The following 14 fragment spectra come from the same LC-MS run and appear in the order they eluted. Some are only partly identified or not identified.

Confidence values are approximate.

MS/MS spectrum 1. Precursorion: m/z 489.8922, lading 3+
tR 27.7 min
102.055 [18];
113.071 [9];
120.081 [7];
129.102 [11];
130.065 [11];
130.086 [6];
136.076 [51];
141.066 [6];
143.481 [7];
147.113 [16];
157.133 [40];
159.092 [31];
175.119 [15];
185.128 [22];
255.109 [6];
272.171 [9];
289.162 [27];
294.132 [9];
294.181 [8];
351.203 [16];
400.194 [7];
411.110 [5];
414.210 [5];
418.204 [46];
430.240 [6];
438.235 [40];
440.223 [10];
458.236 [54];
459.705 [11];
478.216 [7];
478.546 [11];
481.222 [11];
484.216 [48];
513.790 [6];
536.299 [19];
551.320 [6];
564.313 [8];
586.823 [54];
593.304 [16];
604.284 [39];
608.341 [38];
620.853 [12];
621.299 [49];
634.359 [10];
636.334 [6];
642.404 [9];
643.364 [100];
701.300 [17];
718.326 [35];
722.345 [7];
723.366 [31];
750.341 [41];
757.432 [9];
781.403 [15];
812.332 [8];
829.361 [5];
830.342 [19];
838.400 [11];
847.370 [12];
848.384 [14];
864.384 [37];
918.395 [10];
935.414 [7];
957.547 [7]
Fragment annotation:
mz,ion
102.055,E immonium
136.076,Y immonium
159.092,W immonium
175.119,y1
289.162,y2
294.132,y4-NH3²⁺
400.194,y3-H2O
418.204,y3
430.240,a4
440.223,b4-H2O
458.236,b4
484.216,precursor-NH3³⁺
593.304,a5
604.284,y4
621.299,b5
701.300,y5-NH3
718.326,y5
722.345,a6
750.341,b6
829.361,y6-H2O
830.342,y6-NH3
847.370,y6
864.384,b7
Top hit: (+42.01)-RASTYENWENR, 0.70; or none of these, 0.30

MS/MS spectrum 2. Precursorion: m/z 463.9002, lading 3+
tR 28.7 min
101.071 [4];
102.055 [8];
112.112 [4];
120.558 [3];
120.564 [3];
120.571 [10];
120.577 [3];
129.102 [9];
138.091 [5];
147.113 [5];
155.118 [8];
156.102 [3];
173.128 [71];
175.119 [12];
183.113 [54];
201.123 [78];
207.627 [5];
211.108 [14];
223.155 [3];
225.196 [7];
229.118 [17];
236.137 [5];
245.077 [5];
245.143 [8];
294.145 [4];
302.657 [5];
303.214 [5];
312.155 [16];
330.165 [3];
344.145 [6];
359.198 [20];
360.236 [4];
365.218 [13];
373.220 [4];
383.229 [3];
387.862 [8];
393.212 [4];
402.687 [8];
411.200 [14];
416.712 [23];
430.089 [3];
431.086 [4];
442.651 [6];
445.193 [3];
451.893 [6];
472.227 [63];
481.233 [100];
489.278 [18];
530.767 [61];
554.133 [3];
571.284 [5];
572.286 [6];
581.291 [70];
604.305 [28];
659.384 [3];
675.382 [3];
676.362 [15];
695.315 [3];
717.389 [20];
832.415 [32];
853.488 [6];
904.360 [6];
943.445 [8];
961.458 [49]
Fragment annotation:
mz,ion
102.055,a1
175.119,y1
201.123,a2
211.108,b2-H2O
229.118,b2
236.137,y3-H2O²⁺
245.077,internal ED
245.143,y3²⁺
294.145,y4-NH3²⁺
302.657,y4²⁺
312.155,b3-H2O
330.165,b3
344.145,internal VED
359.198,y5²⁺
360.236,y2
387.862,y9³⁺
416.712,y6²⁺
445.193,internal TVED
472.227,y7-H2O²⁺
481.233,y7²⁺
489.278,y3
530.767,y8²⁺
572.286,y9-H2O²⁺
581.291,y9²⁺
604.305,y4
717.389,y5
832.415,y6
943.445,y7-H2O
961.458,y7
Top hit: EVTVEDLDEK(+57.02)R, 0.50; or EVTVEDLDE(+57.02)KR, 0.20; or none of these, 0.30

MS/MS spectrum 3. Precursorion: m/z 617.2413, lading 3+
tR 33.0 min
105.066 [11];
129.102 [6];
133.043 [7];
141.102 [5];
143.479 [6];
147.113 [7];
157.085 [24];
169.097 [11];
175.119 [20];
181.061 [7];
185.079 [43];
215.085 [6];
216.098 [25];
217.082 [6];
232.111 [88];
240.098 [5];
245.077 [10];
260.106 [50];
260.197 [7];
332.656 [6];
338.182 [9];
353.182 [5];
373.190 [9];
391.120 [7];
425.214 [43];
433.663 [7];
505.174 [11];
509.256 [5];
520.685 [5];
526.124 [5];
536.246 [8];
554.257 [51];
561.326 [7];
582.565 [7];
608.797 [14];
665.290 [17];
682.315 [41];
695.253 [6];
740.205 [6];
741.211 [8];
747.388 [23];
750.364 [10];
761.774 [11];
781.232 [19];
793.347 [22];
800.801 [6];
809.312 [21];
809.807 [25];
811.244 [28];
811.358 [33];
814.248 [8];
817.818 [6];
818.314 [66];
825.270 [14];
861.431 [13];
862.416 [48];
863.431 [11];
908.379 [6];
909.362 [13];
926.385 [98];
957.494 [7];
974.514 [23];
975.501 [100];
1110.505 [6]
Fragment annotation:
mz,ion
175.119,y1
216.098,b2
332.656,y5-H2O²⁺
338.182,y2
425.214,y3
536.246,y4-H2O
554.257,y4
665.290,y5-NH3
682.315,y5
740.205,b6
793.347,y6-H2O
811.244,b7
811.358,y6
817.818,y13²⁺
908.379,y7-H2O
909.362,y7-NH3
926.385,y7
1110.505,y9
Top hit: SQLDENAIDEQESYR and an iron(III) ion in place of three protons (+52.911 Da), position not fixed by the fragments, 0.90
Species: Caenorhabditis elegans

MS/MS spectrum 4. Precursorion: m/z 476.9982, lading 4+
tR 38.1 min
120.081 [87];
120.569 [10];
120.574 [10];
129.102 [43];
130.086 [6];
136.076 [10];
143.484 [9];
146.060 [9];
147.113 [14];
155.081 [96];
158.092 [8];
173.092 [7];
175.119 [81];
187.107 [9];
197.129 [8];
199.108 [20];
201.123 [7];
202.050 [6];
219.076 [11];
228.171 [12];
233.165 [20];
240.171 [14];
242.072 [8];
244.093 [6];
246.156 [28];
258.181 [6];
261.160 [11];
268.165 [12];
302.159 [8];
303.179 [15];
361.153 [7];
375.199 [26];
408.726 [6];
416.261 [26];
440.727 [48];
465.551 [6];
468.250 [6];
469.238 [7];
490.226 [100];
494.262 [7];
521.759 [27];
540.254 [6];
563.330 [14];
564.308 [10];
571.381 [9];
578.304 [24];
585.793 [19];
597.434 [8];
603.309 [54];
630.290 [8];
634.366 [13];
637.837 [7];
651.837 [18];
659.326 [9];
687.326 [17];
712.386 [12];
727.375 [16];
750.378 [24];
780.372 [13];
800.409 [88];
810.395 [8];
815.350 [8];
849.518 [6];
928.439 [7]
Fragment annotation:
mz,ion
120.081,F immonium
158.092,y1-NH3
175.119,y1
228.171,b2
246.156,y2
302.159,y5²⁺
375.199,y3
490.226,y4
521.759,b9²⁺
578.304,b10²⁺
603.309,y5
651.837,b11²⁺
750.378,y6
Top hit: VKN(+0.98)QKAEQDLFIDEAR, 0.40; or VKNQKAEQ(+0.98)DLFIDEAR, 0.30; or VKNQ(+0.98)KAEQDLFIDEAR, 0.25
Species: Caenorhabditis elegans

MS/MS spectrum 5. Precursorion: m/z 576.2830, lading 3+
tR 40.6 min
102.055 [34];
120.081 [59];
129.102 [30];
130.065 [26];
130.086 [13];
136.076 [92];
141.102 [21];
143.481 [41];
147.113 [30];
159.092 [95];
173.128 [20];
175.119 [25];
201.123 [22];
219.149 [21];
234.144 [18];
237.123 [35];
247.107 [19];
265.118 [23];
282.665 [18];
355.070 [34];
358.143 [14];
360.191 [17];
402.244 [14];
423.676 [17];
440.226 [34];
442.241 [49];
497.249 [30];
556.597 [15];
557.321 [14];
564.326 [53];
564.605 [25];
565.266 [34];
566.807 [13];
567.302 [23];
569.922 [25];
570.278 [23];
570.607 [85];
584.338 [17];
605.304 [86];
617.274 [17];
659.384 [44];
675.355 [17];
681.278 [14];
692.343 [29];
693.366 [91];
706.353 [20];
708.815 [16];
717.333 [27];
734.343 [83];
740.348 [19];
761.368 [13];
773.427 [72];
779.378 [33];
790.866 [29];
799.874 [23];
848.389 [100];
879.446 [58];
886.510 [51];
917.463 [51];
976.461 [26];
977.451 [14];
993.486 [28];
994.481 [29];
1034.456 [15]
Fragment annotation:
mz,ion
102.055,E immonium
120.081,F immonium
129.102,y1-H2O
130.086,y1-NH3
136.076,Y immonium
147.113,y1
159.092,W immonium
237.123,internal TY-CO
247.107,internal TY-H2O
265.118,internal TY
282.665,y4²⁺
440.226,y6²⁺
442.241,b4
497.249,y7²⁺
564.326,y4
570.278,precursor-H2O³⁺
570.607,precursor-NH3³⁺
605.304,b5
675.355,y5-H2O
693.366,y5
706.353,a6
708.815,b11-NH3²⁺
717.333,b11²⁺
734.343,b6
790.866,b12²⁺
848.389,b7
879.446,y6
976.461,y7-NH3
993.486,y7
994.481,y7+i
1034.456,b8
Top hit: (+26.02)-RASTYENWENRFK, 0.70; or none of these, 0.30

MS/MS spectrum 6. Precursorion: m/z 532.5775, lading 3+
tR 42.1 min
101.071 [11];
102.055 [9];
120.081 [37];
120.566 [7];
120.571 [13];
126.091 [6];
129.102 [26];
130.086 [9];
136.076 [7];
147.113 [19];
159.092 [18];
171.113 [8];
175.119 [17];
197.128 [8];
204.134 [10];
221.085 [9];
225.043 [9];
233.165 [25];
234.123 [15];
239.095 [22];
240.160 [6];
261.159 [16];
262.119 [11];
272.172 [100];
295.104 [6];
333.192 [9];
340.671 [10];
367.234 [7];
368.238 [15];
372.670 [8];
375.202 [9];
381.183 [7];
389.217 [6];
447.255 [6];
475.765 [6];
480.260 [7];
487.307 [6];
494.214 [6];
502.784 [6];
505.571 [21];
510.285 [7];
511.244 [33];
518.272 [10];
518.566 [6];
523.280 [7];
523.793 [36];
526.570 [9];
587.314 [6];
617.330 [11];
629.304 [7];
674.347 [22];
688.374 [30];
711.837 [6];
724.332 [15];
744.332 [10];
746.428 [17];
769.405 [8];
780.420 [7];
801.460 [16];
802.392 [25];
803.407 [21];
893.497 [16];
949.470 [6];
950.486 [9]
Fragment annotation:
mz,ion
101.071,Q immonium
102.055,E immonium
120.081,F immonium
129.102,y1-H2O
130.086,y1-NH3
147.113,y1
159.092,W immonium
333.192,y2
372.670,b6²⁺
480.260,y3
494.214,b8²⁺
526.570,precursor-H2O³⁺
629.304,b5
711.837,y11²⁺
724.332,y5
744.332,b6
Top hit: (+42.01)-MGRIEDQDEFWK, 0.70; or none of these, 0.30

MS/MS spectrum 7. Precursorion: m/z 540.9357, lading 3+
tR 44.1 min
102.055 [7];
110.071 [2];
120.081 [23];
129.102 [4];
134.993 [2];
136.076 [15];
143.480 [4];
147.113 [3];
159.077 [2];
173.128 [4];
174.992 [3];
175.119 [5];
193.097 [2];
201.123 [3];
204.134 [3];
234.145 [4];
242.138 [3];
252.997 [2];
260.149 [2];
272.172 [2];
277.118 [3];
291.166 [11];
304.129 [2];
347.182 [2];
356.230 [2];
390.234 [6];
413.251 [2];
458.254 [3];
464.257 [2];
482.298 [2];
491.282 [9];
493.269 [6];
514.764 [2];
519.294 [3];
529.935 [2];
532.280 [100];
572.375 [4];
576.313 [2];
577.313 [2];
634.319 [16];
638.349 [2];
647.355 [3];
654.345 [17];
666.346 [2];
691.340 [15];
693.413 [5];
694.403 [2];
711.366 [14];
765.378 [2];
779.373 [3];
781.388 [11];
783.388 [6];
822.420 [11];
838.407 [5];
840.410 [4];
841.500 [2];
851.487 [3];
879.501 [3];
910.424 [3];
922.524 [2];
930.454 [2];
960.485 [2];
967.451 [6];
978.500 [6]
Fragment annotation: -
Top hit: no peptide assigned

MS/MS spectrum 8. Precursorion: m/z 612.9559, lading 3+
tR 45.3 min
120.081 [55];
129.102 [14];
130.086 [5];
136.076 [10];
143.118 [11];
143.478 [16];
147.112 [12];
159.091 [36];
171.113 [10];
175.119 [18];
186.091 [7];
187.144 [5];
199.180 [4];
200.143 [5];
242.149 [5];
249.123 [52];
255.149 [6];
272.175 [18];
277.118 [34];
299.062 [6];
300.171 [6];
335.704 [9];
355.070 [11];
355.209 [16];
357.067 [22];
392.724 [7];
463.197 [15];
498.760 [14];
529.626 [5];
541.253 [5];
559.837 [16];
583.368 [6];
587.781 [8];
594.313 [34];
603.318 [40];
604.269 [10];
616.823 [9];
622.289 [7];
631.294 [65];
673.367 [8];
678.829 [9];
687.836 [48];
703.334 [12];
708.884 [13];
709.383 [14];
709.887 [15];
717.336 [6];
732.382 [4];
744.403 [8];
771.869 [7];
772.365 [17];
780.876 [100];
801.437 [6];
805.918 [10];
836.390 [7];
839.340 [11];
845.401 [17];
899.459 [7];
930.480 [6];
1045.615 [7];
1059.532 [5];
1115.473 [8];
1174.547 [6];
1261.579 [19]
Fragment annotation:
mz,ion
120.081,F immonium
129.102,y1-H2O
130.086,y1-NH3
147.112,y1
159.091,W immonium
249.123,a2
272.175,internal WL-CO
277.118,b2
300.171,internal WL
463.197,b3
587.781,y9²⁺
622.289,y10-H2O²⁺
631.294,y10²⁺
678.829,y11-H2O²⁺
687.836,y11²⁺
771.869,y12-H2O²⁺
772.365,y12-NH3²⁺
780.876,y12²⁺
801.437,y6
836.390,y13-H2O²⁺
845.401,y13²⁺
930.480,y7
1174.547,y9
1261.579,y10
Top hit: FEWLSDEEAH(+57.02)FNKK, 0.30; or FEWLSDEEAHFNK(+57.02)K, 0.25; or FEWLSDEE(+57.02)AHFNKK, 0.15; or none of these, 0.30

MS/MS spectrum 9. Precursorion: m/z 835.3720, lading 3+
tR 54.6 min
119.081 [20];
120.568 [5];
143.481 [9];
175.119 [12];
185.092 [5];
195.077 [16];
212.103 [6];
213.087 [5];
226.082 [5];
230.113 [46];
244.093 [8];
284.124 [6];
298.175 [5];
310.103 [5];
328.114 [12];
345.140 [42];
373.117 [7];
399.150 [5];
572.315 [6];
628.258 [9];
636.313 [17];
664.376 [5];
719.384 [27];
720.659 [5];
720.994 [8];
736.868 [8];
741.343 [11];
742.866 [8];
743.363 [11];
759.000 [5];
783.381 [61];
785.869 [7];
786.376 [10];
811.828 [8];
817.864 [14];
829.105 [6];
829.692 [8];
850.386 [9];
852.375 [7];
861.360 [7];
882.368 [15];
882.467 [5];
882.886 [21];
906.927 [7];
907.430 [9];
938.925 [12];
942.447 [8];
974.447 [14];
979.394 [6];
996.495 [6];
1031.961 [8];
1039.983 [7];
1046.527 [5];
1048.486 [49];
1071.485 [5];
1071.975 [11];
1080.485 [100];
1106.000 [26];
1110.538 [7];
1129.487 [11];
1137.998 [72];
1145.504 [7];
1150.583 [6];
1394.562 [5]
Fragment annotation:
mz,ion
175.119,y1
212.103,b2-H2O
213.087,b2-NH3
230.113,b2
244.093,internal QD
284.124,internal PDA
310.103,internal E(+21.98)GT
328.114,b3-NH3
345.140,b3
399.150,internal DPDA
572.315,y5-CH4SO
628.258,b6
636.313,y5
719.384,y6-CH4SO
720.659,y20³⁺
720.994,y20³⁺+i
741.343,b7
759.000,y21³⁺
783.381,y6
829.692,precursor-NH3³⁺
906.927,y17-CH4SO²⁺
907.430,y17-CH4SO²⁺+i
938.925,y17²⁺
942.447,y18-CH4SO²⁺
974.447,y18²⁺
996.495,y8
1031.961,y19²⁺
1048.486,y20-CH4SO²⁺
1071.485,y20-H2O²⁺
1071.975,y20-NH3²⁺
1080.485,y20²⁺
1106.000,y21-CH4SO²⁺
1110.538,y9
1129.487,y21-NH3²⁺
1137.998,y21²⁺
1394.562,b14
Top hit: TQDPDAIEGTASDANNVFSNLM(+15.99)R plus a sodium ion in place of a proton (+21.982 Da), site not determined, 0.90
Species: Caenorhabditis elegans

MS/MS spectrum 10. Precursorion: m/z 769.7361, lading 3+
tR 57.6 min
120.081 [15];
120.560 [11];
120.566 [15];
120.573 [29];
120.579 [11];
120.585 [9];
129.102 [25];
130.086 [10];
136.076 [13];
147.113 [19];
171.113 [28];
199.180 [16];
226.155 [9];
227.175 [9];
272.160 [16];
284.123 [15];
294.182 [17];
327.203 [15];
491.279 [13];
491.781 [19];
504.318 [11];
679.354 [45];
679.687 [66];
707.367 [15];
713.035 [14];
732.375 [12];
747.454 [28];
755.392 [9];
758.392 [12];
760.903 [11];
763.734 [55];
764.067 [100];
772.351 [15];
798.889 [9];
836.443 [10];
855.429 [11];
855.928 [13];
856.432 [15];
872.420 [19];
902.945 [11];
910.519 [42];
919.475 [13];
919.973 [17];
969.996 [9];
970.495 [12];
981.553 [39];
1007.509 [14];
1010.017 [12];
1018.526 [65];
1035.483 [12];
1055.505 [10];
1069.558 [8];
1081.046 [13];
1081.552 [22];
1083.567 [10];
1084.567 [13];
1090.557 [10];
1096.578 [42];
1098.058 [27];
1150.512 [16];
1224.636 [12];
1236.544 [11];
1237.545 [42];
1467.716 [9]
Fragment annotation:
mz,ion
120.081,F immonium
129.102,y1-H2O
130.086,y1-NH3
136.076,Y immonium
147.113,y1
171.113,b2
272.160,b3
294.182,y2
327.203,internal PTK
491.279,y8²⁺
504.318,y4
679.354,y17³⁺
679.687,y17³⁺+i
713.035,y18³⁺
747.454,y6
763.734,precursor-H2O³⁺
764.067,precursor-NH3³⁺
798.889,y13²⁺
855.429,y14²⁺
855.928,y14²⁺+i
856.432,y14²⁺+2i
910.519,y7
919.475,y15²⁺
919.973,y15²⁺+i
969.996,y16²⁺
970.495,y16²⁺+i
981.553,y8
1007.509,b18²⁺
1010.017,y17-NH3²⁺
1018.526,y17²⁺
1081.046,b19²⁺
1081.552,b19²⁺+i
1083.567,b10
1084.567,b10+i
1096.578,y9
1224.636,y10
1467.716,y12
Top hit: LGTPTKLENEQDAYSRPLFK, 0.99
PTMs: none
Matched intensity: 69%
Species: Caenorhabditis elegans

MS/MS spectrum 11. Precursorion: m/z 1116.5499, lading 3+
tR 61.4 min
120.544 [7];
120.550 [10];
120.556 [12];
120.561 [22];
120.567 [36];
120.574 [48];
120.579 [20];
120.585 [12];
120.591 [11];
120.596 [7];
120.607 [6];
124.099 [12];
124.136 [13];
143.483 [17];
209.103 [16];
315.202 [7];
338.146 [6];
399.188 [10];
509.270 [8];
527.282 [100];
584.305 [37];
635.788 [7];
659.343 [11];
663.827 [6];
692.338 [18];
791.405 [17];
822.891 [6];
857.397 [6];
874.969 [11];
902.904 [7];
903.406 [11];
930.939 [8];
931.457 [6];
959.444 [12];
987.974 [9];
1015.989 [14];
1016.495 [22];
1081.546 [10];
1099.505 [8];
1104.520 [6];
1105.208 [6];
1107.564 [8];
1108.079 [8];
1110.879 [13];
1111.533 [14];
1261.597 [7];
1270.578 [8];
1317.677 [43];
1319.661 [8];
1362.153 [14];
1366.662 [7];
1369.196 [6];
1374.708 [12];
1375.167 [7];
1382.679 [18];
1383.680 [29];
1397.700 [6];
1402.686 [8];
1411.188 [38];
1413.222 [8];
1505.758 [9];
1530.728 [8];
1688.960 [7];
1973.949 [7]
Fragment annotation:
mz,ion
209.103,b2
338.146,b3
509.270,y5-H2O
527.282,y5
635.788,b11²⁺
659.343,y13²⁺
692.338,b12²⁺
822.891,b14²⁺
902.904,b15²⁺
903.406,b15²⁺+i
959.444,b16²⁺
1015.989,b17²⁺
1016.495,b17²⁺+i
1110.879,precursor-NH3³⁺
1261.597,b22²⁺
1270.578,b11
1317.677,y13
1402.686,b25-NH3²⁺
1411.188,b25²⁺
1505.758,y27²⁺
1530.728,b13
Top hit: AHESVNK(+57.02)DFGQIFNC(+57.02)LLPDAHASLVPPEGK, 0.25; or AHESVNKD(+57.02)FGQIFNC(+57.02)LLPDAHASLVPPEGK, 0.10; or none of these, 0.65

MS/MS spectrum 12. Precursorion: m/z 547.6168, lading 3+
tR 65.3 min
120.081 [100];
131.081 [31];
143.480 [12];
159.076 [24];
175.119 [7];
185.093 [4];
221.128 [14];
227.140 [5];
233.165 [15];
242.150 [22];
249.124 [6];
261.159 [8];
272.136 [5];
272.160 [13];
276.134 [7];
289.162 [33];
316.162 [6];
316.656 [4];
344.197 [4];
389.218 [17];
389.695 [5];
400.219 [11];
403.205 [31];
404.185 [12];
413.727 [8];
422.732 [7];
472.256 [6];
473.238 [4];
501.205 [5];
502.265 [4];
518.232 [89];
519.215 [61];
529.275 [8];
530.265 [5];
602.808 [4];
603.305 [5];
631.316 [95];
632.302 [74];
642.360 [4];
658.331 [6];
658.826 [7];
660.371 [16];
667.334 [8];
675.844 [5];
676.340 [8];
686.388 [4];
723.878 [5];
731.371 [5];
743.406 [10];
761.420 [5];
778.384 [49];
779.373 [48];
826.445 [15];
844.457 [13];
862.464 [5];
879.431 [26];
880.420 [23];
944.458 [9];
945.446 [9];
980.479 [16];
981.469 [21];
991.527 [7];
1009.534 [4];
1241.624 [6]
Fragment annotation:
mz,ion
120.081,F immonium
131.081,a2
159.076,b2
175.119,y1
221.128,internal TF-CO
233.165,internal FL-CO
242.150,internal IQ
249.124,internal TF
261.159,internal FL
272.136,y2-NH3
272.160,b3
276.134,internal QF
289.162,y2
316.162,y5²⁺
389.218,internal IQF
389.695,y6²⁺
400.219,b4
403.205,y3
501.205,y4-NH3
518.232,y4
529.275,b5-H2O
530.265,b5-NH3
631.316,y5
642.360,b6-H2O
660.371,b6
675.844,y11-H2O²⁺
676.340,y11-NH3²⁺
743.406,b7-H2O
761.420,b7
778.384,y6
844.457,b8-H2O
862.464,b8
879.431,y7
980.479,y8
991.527,b9-H2O
1009.534,b9
Top hit: SAIQFLTTFLDNNR isolated at M+1, 0.90
PTMs: none
Matched intensity: 66%
Species: Caenorhabditis elegans

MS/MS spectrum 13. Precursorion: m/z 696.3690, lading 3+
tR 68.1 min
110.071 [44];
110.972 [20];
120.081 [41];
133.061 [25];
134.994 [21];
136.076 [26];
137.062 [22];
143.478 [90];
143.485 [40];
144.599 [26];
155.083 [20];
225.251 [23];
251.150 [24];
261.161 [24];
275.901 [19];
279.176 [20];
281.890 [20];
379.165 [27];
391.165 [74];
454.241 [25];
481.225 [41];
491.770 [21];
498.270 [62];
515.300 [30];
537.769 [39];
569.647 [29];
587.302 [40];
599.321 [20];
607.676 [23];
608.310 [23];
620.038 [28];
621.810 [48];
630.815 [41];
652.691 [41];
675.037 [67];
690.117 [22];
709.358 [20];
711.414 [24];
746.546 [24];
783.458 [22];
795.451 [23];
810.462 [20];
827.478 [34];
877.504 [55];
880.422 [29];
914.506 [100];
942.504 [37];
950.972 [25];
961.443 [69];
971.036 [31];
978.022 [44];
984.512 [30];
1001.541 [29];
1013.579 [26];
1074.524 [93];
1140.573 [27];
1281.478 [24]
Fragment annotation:
mz,ion
110.071,H immonium
120.081,F immonium
133.061,y1
251.150,internal LH
261.161,internal FL
454.241,y4
481.225,b9²⁺
537.769,b10²⁺
587.302,b11²⁺
621.810,b12-H2O²⁺
630.815,b12²⁺
675.037,precursor-CH4SO³⁺
827.478,y7
877.504,y16²⁺
914.506,y8
942.504,b17²⁺
961.443,b9
978.022,b18²⁺
1013.579,y9
1074.524,b10
Top hit: M(+15.99)GETVRPSSIVSFLLHIAN, 0.90
PTMs: oxidation on M1
Matched intensity: 46%
Species: Caenorhabditis elegans

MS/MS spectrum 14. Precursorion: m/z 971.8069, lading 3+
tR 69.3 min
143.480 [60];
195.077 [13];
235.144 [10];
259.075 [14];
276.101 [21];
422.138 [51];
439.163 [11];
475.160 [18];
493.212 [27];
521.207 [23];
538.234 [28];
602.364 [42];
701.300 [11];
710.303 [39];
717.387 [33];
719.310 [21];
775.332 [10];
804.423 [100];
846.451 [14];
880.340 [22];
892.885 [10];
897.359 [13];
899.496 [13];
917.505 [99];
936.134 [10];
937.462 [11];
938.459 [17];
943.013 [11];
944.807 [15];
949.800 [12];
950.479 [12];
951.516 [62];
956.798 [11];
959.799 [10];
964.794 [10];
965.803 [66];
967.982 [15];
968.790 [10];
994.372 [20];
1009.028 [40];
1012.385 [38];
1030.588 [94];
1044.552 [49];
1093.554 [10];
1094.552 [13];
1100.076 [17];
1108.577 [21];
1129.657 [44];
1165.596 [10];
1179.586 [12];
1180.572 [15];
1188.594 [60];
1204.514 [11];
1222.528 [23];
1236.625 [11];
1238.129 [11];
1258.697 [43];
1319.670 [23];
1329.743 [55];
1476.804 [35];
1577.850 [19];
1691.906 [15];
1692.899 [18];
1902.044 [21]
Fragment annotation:
mz,ion
259.075,b2-NH3
276.101,b2
422.138,b3-NH3
439.163,b3
475.160,internal C(+57.02)QAD
521.207,b4-NH3
538.234,b4
602.364,y4
717.387,y5
804.423,y6
846.451,y14²⁺
880.340,b7-NH3
897.359,b7
899.496,y7-H2O
917.505,y7
943.013,y16-NH3²⁺
950.479,precursor-CH4SO³⁺
951.516,y16²⁺
965.803,precursor-H2O³⁺
994.372,b8-H2O
1009.028,y17²⁺
1012.385,b8
1030.588,y8
1044.552,y18²⁺
1100.076,y19-NH3²⁺
1108.577,y19²⁺
1129.657,y9
1179.586,y20-H2O²⁺
1188.594,y20²⁺
1204.514,b10-H2O
1222.528,b10
1238.129,y21²⁺
1258.697,y10
1319.670,y22²⁺
1329.743,y11
1476.804,y12
1577.850,y13
1691.906,y14
1692.899,y14+i
1902.044,y16
Top hit: QM(+15.99)YVC(+57.02)QADPINTFAEVLISDLRE(+57.02)K, 0.60; or QM(+15.99)YVC(+57.02)QADPINTFAEVLISDLREK(+57.02), 0.10; or none of these, 0.30

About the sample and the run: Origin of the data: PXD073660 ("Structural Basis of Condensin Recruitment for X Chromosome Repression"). This sample is of Caenorhabditis elegans origin. Conditions of this sample: treatment: BS3 cross-linking; dose: 0.5 mM BS3; extract: in-gel trypsin digest of cross-linked bands. The digest was prepared with trypsin. Spectrometer: Orbitrap Ascend.